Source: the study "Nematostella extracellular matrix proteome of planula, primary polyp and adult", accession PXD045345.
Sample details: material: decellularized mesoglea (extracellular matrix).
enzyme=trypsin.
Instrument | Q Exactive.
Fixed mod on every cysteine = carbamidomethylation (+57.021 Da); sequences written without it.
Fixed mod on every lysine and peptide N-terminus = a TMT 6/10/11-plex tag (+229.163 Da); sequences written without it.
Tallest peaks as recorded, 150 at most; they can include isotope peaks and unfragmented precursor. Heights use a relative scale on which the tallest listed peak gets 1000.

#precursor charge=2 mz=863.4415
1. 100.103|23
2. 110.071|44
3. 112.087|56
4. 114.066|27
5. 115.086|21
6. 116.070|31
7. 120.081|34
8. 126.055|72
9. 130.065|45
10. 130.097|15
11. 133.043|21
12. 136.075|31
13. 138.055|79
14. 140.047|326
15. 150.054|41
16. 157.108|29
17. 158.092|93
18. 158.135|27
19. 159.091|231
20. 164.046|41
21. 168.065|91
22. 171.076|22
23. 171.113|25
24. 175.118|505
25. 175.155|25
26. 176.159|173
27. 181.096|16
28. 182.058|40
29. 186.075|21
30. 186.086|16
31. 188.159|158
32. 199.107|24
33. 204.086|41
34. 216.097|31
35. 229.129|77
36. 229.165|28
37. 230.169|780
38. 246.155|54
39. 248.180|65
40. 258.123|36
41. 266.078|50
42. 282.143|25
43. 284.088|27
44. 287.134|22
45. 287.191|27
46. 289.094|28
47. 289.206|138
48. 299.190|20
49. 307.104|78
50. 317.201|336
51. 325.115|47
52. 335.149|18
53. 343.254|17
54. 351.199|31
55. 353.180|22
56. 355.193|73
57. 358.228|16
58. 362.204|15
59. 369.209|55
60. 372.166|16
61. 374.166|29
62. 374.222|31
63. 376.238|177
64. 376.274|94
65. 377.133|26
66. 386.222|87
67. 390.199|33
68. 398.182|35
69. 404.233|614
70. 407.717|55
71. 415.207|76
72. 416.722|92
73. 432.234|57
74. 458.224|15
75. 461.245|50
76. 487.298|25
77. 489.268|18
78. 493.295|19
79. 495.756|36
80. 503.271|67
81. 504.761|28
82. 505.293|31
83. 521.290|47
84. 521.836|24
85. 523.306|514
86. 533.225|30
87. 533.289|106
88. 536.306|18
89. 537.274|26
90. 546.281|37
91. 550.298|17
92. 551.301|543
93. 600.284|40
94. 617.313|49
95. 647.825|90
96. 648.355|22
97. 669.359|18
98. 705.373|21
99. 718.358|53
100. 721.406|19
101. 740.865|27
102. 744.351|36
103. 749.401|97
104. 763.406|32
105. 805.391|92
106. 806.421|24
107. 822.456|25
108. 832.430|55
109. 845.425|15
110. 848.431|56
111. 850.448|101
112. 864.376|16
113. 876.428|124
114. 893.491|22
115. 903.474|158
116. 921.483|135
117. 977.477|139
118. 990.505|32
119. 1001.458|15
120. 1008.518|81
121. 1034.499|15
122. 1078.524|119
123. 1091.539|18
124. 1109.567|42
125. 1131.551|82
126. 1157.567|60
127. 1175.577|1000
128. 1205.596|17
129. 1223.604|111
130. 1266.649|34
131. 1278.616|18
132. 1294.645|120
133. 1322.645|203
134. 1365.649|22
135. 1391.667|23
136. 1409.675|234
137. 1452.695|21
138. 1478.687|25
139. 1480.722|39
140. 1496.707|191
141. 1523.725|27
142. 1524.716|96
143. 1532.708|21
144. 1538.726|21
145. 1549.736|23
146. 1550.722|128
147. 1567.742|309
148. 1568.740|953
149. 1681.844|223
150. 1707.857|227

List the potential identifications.
1. SSFPTTASTNAWAR (almost certain, 99%)

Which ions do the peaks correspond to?
immonium R-NH3 = 112.087; immonium F = 120.081; y1-H2O = 157.108; y1-NH3 = 158.092; immonium W = 159.091; internal PT-CO = 171.113; y1 = 175.118; internal PT-H2O = 181.096; internal NA = 186.086; internal PT = 199.107; internal TN = 216.097; y2-NH3 = 229.129; intact tag = 230.169; y2 = 246.155; internal AW = 258.123; internal TNA = 287.134; a1 = 289.206; b1 = 317.201; internal NAW = 372.166; internal ASTN = 374.166; a2 = 376.238; b2-H2O = 386.222; b2 = 404.233; y3-NH3 = 415.207; y3 = 432.234; internal PTTAS = 458.224; y4 = 503.271; a3 = 523.306; b3-H2O = 533.289; b3 = 551.301; y5-NH3 = 600.284; y5 = 617.313; b4 = 648.355; y6 = 718.358; a5 = 721.406; b5 = 749.401; y7 = 805.391; a6 = 822.456; b6-H2O = 832.430; b6 = 850.448; y8 = 876.428; a7 = 893.491; b7-H2O = 903.474; b7 = 921.483; y9 = 977.477; b8-H2O = 990.505; b8 = 1008.518; y10 = 1078.524; b9 = 1109.567; y11-H2O = 1157.567; y11 = 1175.577; b10-H2O = 1205.596; b10 = 1223.604; a11 = 1266.649; b11 = 1294.645; y12 = 1322.645; y13-H2O = 1391.667; y13 = 1409.675; b12 = 1480.722

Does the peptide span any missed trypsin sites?
None present.